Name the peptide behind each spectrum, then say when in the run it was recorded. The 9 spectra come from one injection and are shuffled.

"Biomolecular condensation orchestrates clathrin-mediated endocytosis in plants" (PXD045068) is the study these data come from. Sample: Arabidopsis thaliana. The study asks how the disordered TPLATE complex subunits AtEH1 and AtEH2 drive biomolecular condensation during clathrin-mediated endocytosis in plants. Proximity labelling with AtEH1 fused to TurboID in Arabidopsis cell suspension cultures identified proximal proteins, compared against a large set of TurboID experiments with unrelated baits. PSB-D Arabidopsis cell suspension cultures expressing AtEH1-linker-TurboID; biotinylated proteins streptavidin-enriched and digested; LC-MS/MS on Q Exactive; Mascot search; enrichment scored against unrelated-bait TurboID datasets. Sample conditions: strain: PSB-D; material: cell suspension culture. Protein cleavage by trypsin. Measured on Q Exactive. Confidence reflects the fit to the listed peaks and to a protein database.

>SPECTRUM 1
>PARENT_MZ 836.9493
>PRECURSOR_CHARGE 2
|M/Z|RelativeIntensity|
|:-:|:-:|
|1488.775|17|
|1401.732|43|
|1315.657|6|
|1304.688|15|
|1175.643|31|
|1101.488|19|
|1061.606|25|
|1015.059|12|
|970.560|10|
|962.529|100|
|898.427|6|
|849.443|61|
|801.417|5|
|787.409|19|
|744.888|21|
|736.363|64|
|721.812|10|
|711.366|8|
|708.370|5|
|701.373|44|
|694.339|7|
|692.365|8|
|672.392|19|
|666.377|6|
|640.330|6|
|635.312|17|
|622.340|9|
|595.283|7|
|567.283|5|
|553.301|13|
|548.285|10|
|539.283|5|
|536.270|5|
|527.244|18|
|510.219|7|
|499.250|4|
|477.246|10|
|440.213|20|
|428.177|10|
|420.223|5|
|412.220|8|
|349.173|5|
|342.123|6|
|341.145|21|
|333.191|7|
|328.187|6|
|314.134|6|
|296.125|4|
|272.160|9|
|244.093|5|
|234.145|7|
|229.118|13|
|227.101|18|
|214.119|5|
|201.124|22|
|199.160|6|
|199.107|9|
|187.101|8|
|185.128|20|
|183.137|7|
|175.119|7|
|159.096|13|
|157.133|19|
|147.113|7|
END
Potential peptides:
  AISPENVLITSAGSWK [99%]
Peak assignments:
147.113,y1
333.191,y2
420.223,y3
477.246,y4
548.285,y5
635.312,y6
736.363,y7
849.443,y8
962.529,y9
1061.606,y10
1175.643,y11
1304.688,y12
1401.732,y13
701.373,y13^2
1488.775,y14
744.888,y14^2
185.128,b2
272.160,b3
711.366,b7
692.365,y13-H2O^2
694.339,b7-NH3
157.133,a2
199.107,PE-CO internal
201.124,IS internal
214.119,NV internal
227.101,PE internal
244.093,EN internal
296.125,SPE-H2O internal
314.134,SPE internal
341.145,PEN internal
428.177,SPEN internal
440.213,PENV internal
553.301,PENVL internal
666.377,PENVLI internal
Eluted at 40.4 min

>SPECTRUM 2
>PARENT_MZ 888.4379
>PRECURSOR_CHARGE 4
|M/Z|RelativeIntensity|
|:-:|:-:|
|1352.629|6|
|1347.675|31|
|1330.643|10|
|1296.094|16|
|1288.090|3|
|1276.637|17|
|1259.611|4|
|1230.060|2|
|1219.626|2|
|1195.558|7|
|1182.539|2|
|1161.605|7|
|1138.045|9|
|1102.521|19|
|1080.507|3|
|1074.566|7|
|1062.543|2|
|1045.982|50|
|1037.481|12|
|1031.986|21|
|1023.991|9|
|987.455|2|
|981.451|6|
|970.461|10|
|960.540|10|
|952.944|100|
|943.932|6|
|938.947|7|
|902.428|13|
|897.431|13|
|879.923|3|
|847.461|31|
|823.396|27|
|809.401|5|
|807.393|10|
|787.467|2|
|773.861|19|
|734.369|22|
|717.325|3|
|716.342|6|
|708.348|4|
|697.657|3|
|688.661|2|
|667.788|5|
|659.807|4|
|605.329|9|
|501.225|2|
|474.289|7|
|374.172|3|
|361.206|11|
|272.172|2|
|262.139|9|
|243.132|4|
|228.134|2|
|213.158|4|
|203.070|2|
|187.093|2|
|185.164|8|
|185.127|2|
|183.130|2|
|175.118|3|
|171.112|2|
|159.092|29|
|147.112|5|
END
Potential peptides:
  LVGADDHVYPNHLDVMQWLADSNLLEMIVDK [99%]
Peak assignments:
147.112,y1
262.139,y2
361.206,y3
474.289,y4
605.329,y5
734.369,y6
847.461,y7
960.540,y8
1074.566,y9
1161.605,y10
1276.637,y11
1347.675,y12
213.158,b2
807.393,b8
970.461,b9
659.807,b12^2
716.342,b13^2
773.861,b14^2
823.396,b15^2
952.944,b17^2
1045.982,b18^2
697.657,b18^3
1102.521,b19^2
1138.045,b20^2
1195.558,b21^2
1296.094,b23^2
1352.629,b24^2
1259.611,y11-NH3
1330.643,y12-NH3
943.932,b17-H2O^2
1037.481,b18-NH3^2
1230.060,b22-H2O^2
185.164,a2
185.127,LA internal
228.134,NL internal
243.132,LE internal
374.172,LEM internal
159.092,immonium W
Eluted at 51.3 min

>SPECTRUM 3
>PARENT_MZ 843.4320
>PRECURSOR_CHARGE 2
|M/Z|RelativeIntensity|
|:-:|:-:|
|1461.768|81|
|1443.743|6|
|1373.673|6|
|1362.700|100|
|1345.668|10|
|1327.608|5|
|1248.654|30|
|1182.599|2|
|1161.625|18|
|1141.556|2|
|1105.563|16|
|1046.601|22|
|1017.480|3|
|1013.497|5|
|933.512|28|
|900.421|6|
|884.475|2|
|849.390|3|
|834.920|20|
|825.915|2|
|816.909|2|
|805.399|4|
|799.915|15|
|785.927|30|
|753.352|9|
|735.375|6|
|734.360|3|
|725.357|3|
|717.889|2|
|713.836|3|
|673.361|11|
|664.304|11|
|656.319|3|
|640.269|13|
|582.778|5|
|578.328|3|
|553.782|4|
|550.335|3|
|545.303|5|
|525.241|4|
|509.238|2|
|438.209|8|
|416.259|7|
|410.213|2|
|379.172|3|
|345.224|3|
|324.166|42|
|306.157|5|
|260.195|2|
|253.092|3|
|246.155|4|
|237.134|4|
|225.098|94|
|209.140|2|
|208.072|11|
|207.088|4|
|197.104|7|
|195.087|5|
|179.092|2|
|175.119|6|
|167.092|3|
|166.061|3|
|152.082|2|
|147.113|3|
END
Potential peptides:
  SHVNSDIFLQEAVAR [99%]
Peak assignments:
175.119,y1
246.155,y2
345.224,y3
416.259,y4
545.303,y5
673.361,y6
933.512,y8
1046.601,y9
1161.625,y10
1248.654,y11
1362.700,y12
1461.768,y13
799.915,y14^2
225.098,b2
324.166,b3
438.209,b4
525.241,b5
640.269,b6
753.352,b7
900.421,b8
1013.497,b9
1141.556,b10
1345.668,y12-NH3
207.088,b2-H2O
306.157,b3-H2O
197.104,a2
410.213,a4
725.357,a7
834.920,parent-NH3^2
209.140,HV-CO internal
237.134,HV internal
Eluted at 32.8 min

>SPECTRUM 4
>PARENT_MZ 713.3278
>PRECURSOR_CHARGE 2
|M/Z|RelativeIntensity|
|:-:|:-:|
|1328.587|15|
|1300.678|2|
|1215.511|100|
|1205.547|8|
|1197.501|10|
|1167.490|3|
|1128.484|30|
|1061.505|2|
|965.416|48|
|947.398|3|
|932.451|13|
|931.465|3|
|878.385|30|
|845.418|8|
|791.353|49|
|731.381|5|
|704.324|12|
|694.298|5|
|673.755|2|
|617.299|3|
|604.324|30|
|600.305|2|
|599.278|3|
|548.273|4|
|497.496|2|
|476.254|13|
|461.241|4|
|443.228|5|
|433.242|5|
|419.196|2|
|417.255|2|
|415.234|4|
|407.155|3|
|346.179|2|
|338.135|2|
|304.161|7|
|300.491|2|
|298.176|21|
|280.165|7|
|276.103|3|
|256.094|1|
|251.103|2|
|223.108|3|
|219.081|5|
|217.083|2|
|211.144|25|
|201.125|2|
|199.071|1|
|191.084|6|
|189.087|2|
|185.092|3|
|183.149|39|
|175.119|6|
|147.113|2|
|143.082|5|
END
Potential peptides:
  PLSYSSPSSSEER [99%]
Peak assignments:
175.119,y1
304.161,y2
694.298,y6
791.353,y7
878.385,y8
965.416,y9
1128.484,y10
1215.511,y11
1328.587,y12
211.144,b2
298.176,b3
461.241,b4
548.273,b5
947.398,y9-H2O
1197.501,y11-H2O
280.165,b3-H2O
443.228,b4-H2O
617.299,b6-H2O
183.149,a2
433.242,a4
704.324,parent-H2O^2
185.092,SP internal
189.087,SE-CO internal
199.071,SE-H2O internal
201.125,LS internal
217.083,SE internal
223.108,SY-CO internal
251.103,SY internal
338.135,SYS internal
Eluted at 22.9 min

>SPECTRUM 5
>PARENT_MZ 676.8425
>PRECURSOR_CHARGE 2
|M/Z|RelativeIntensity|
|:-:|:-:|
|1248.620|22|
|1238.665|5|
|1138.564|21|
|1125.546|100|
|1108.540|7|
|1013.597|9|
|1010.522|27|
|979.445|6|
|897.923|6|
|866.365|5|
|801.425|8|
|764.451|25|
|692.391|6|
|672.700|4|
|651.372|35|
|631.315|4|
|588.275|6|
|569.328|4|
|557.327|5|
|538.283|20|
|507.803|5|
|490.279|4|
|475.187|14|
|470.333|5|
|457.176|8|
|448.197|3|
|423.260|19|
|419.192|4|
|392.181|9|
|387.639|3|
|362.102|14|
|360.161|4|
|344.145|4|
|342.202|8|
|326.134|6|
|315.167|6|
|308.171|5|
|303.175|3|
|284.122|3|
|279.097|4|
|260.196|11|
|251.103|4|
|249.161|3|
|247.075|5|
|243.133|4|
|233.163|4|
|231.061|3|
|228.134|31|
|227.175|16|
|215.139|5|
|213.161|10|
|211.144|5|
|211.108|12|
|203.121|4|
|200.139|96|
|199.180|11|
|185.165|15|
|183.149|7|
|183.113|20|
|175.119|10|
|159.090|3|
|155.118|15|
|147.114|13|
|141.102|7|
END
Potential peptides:
  NLDDMILDYLK [99%]
Peak assignments:
147.114,y1
260.196,y2
423.260,y3
538.283,y4
651.372,y5
764.451,y6
1010.522,y8
1125.546,y9
228.134,b2
211.108,b2-NH3
326.134,b3-NH3
200.139,a2
315.167,a3
199.180,IL-CO internal
227.175,IL internal
231.061,DD internal
247.075,DM internal
251.103,DY-CO internal
279.097,DY internal
342.202,ILD internal
344.145,LDD internal
360.161,DMI internal
362.102,DDM internal
392.181,LDY internal
475.187,LDDM internal
Eluted at 47.0 min

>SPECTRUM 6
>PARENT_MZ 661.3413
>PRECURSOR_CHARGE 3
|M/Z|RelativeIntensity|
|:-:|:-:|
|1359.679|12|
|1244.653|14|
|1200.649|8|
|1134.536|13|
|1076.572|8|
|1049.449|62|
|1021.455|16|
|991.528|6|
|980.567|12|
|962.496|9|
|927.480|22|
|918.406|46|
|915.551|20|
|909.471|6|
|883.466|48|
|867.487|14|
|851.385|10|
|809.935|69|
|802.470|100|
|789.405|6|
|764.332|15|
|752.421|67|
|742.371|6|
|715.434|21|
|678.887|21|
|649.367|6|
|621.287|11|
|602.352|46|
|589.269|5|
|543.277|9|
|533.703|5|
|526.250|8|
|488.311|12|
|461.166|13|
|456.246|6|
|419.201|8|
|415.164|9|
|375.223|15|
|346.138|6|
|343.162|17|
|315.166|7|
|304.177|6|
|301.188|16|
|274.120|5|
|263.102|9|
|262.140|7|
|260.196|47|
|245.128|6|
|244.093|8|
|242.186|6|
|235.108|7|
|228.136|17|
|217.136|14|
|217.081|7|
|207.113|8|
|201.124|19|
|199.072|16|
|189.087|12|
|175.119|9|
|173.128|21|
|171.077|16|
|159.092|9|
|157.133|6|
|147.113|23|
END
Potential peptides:
  ESFDFRPGMISINLDLK [99%]
Peak assignments:
147.113,y1
260.196,y2
375.223,y3
488.311,y4
602.352,y5
715.434,y6
802.470,y7
915.551,y8
678.887,y12^2
752.421,y13^2
809.935,y14^2
883.466,y15^2
217.081,b2
242.186,y2-H2O
199.072,b2-H2O
346.138,b3-H2O
461.166,b4-H2O
764.332,b6-H2O
918.406,b8-H2O
1049.449,b9-H2O
189.087,a2
173.128,IS-CO internal
201.124,IS internal
207.113,SF-CO internal
228.136,IN internal
235.108,SF internal
263.102,FD internal
304.177,FR internal
315.166,SIN internal
343.162,NLD internal
419.201,DFR internal
456.246,INLD internal
Eluted at 44.5 min

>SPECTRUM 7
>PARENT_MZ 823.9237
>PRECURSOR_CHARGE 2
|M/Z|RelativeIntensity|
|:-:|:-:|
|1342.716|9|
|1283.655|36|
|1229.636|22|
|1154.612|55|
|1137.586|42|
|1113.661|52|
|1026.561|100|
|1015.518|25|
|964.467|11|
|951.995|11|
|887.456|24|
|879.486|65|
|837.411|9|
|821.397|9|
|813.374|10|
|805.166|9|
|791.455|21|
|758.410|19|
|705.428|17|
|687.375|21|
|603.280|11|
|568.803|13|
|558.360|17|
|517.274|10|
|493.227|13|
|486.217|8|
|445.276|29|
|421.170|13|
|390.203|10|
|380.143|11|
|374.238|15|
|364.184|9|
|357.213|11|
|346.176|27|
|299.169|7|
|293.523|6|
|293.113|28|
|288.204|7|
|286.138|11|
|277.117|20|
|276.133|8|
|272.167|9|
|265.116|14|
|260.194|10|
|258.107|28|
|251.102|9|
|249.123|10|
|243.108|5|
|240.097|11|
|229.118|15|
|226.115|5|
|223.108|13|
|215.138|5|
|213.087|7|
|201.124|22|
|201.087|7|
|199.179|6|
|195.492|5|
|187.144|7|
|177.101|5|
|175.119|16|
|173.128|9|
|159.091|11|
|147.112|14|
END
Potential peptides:
  LSYEQFSSFLANIK [99%]
Peak assignments:
147.112,y1
260.194,y2
374.238,y3
445.276,y4
558.360,y5
705.428,y6
879.486,y8
1026.561,y9
1154.612,y10
1283.655,y11
201.124,b2
364.184,b3
493.227,b4
357.213,y3-NH3
1137.586,y10-NH3
568.803,y10-H2O^2
346.176,b3-H2O
603.280,b5-H2O
173.128,a2
223.108,SY-CO internal
240.097,EQ-H2O internal
251.102,SY internal
258.107,EQ internal
265.116,YE-CO internal
276.133,QF internal
293.113,YE internal
299.169,LAN internal
380.143,SYE internal
421.170,YEQ internal
Probable co-eluting peptide: VEESVVNQGWITLQEAGINLDR (3+, m/z 824.09): y1 175.119, b2 229.118, y4 517.274, y6 687.375, y7 758.410, y8 887.456, y9 1015.518, y11 1229.636
Eluted at 46.8 min

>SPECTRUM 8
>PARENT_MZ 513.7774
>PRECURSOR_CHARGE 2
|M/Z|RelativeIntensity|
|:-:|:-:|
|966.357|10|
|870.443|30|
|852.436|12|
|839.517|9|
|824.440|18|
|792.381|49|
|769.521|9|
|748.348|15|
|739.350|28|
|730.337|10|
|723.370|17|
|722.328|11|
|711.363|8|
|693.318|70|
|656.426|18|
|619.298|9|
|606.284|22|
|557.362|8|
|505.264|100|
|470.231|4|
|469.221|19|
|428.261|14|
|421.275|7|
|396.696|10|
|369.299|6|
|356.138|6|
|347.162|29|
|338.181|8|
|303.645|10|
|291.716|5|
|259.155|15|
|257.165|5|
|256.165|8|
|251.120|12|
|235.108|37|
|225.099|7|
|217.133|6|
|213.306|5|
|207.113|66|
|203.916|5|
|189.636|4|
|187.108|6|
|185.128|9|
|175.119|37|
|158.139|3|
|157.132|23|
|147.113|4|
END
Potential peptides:
  RFFSSNIR [95%]
Peak assignments:
175.119,y1
723.370,y6
870.443,y7
739.350,b6
852.436,b7
722.328,b6-NH3
824.440,a7
505.264,parent-NH3^2
Eluted at 24.3 min

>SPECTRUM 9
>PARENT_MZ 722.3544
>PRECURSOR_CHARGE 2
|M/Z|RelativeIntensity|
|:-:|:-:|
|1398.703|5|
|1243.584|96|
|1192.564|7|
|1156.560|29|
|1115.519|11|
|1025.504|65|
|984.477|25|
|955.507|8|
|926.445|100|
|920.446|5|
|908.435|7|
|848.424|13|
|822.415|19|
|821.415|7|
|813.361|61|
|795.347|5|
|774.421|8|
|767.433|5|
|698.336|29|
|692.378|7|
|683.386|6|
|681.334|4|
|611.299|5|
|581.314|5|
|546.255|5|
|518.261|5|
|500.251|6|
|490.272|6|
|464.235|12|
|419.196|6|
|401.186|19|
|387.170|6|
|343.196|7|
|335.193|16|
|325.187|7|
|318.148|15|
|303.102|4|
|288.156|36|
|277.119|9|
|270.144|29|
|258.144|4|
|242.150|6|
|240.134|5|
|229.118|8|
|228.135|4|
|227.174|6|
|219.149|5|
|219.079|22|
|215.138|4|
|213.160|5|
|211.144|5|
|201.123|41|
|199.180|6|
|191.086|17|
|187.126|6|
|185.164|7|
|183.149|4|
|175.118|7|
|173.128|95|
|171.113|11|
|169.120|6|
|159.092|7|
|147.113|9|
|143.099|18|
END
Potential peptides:
  SISMVLDSFESTK [99%]
Peak assignments:
147.113,y1
335.193,y3
464.235,y4
611.299,y5
698.336,y6
813.361,y7
926.445,y8
1025.504,y9
1156.560,y10
1243.584,y11
201.123,b2
288.156,b3
419.196,b4
518.261,b5
795.347,y7-H2O
908.435,y8-H2O
270.144,b3-H2O
401.186,b4-H2O
500.251,b5-H2O
173.128,a2
490.272,a5
185.164,VL-CO internal
191.086,SM-CO internal
213.160,VL internal
219.079,SM internal
229.118,LD internal
277.119,FE internal
318.148,SMV internal
Probable co-eluting peptide: IGSAMYELFQER (2+, m/z 722.35): b2 171.113, y1 175.118, b3 258.144, y6 821.415, y7 984.477, y8 1115.519
Eluted at 38.9 min